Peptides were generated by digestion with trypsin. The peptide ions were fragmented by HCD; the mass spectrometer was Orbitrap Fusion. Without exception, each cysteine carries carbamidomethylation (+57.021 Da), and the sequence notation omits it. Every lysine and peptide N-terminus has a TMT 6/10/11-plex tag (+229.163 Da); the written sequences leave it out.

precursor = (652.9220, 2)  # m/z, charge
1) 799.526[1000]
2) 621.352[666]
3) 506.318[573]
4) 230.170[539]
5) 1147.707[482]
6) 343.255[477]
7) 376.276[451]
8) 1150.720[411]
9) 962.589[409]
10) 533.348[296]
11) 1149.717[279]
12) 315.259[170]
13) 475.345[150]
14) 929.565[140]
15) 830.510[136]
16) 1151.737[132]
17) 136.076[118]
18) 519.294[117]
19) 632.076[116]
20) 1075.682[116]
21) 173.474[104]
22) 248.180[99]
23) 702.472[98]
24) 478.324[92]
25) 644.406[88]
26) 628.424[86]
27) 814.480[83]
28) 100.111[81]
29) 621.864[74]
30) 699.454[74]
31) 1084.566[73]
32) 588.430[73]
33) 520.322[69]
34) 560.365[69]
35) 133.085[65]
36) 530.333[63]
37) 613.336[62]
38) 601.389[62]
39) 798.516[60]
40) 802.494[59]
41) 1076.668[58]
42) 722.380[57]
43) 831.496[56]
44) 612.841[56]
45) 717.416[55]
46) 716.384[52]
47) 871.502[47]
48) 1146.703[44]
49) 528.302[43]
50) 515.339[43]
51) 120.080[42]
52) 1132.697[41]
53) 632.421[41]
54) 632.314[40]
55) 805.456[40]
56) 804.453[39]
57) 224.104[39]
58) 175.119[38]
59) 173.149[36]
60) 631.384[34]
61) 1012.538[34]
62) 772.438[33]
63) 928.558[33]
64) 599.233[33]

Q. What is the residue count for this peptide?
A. 7 amino acid residues.

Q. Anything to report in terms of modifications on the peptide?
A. No.

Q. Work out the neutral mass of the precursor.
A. The calculation (m/z − 1.00728) × 2 returns 1303.829 Da.

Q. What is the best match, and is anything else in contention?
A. {"LYPNLVK": "99%"}

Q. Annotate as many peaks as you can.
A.
mz,ion
136.076,imm Y
230.170,whole tag
315.259,a1
343.255,b1
376.276,y1
475.345,y2
478.324,a2
506.318,b2
588.430,y3
644.406,precursor-NH3++
702.472,y4
717.416,b4
799.526,y5
929.565,b6
962.589,y6

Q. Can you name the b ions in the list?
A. b1, b2, b4 and b6.

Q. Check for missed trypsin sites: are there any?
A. No.